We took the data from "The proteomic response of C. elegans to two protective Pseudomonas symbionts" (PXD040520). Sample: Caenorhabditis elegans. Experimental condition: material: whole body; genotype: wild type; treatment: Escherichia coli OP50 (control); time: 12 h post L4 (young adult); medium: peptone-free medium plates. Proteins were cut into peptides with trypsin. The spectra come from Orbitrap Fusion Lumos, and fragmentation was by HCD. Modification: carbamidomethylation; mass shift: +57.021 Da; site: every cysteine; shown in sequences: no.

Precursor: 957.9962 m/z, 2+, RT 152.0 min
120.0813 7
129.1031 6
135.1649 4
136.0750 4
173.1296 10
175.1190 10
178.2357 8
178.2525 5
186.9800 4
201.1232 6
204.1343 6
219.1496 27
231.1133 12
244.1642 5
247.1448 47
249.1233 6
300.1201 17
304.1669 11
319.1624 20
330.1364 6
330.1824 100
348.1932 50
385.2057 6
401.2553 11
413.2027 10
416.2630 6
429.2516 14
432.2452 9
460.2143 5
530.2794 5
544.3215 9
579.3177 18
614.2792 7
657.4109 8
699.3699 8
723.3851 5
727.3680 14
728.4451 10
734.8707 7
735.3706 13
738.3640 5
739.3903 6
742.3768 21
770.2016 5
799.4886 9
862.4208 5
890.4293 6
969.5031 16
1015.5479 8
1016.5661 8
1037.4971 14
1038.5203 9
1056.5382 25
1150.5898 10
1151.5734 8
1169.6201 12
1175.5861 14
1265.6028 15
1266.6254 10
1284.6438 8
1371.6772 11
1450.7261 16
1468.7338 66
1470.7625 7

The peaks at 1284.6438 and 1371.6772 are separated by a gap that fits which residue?
The step is 87.0334; serine (S) has residue mass 87.0320 and matches it.

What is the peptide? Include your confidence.
VFTVPSDLSGGLYFLN[Deamidated]GK, almost certain, 99%

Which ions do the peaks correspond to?
  204.1343 y(2)
  319.1624 y(3)
  432.2452 y(4)
  579.3177 y(5)
  742.3768 y(6)
  969.5031 y(9)
  1056.5382 y(10)
  1169.6201 y(11)
  1284.6438 y(12)
  1371.6772 y(13)
  1468.7338 y(14)
  734.8707 y(14)^2
  247.1448 b(2)
  348.1932 b(3)
  129.1031 y(1)-H2O
  1038.5203 y(10)-H2O
  1266.6254 y(12)-H2O
  1450.7261 y(14)-H2O
  330.1824 b(3)-H2O
  429.2516 b(4)-H2O
  219.1496 a(2)
  173.1296 internal-TV-CO
  201.1232 internal-TV
  231.1133 internal-FT-H2O
  249.1233 internal-FT
  300.1201 internal-PSD
  385.2057 internal-TVPS
  413.2027 internal-PSDL
  120.0813 F immonium
  136.0750 Y immonium

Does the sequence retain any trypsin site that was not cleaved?
None.

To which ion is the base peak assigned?
At m/z 330.1824 the ion is b(3)-H2O, which denotes the first 3 residues (VFT), charge 1+ after loss of water.

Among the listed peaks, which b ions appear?
b2 and b3.